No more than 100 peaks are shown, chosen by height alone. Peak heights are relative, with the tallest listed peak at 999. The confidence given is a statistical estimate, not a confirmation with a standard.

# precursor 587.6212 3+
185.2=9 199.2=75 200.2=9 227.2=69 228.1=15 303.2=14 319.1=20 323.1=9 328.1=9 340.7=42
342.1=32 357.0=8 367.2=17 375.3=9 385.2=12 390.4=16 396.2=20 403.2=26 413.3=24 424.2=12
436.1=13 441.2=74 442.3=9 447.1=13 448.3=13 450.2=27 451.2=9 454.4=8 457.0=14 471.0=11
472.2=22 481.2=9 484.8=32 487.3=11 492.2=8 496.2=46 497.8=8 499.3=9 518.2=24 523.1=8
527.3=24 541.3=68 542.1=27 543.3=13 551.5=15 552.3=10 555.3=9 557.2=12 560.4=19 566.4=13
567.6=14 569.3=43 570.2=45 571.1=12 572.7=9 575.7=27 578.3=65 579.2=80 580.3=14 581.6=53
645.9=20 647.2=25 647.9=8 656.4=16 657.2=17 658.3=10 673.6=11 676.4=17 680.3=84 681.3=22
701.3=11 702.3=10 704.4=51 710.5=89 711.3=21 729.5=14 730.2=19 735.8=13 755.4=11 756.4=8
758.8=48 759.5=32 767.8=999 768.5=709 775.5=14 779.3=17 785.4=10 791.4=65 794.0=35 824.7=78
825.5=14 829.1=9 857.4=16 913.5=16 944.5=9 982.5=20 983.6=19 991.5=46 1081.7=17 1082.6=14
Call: LIDERPEEVTEM(ox)QR (prob. 0.99)
Calculated monoisotopic mass: 1759.8411 Da
Share of listed intensity explained: 41%
Bond coverage: 7 of 13
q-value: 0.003
From protein: Transcription termination factor Rho (rho, P0AG32)
Location: 208-221
Organism: Escherichia coli
Peptide ends: one end was not made by the enzyme
Residues the ladder does not order: R5-V9, M12-Q13
Annotated peaks: 450.2 y3+, 579.2 y4+, 680.3 y5+, 340.7 y5++, 645.9 y10++, 710.5 y11++, 767.8 y12++, 227.2 b2+, 342.1 b3+, 541.3 b9++, 794.0 b13++, 199.2 a2+, 451.2 y3+ isotope, 580.3 y4+ isotope, 681.3 y5+ isotope

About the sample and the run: Taxonomy: Escherichia coli. Sample details: method: C18 nanoLC, Orbitrap Fusion Lumos, positive mode, DDA CID. Proteolysis was carried out with trypsin. These are CID spectra. Fragments were measured at unit resolution, so match them within 0.5 m/z.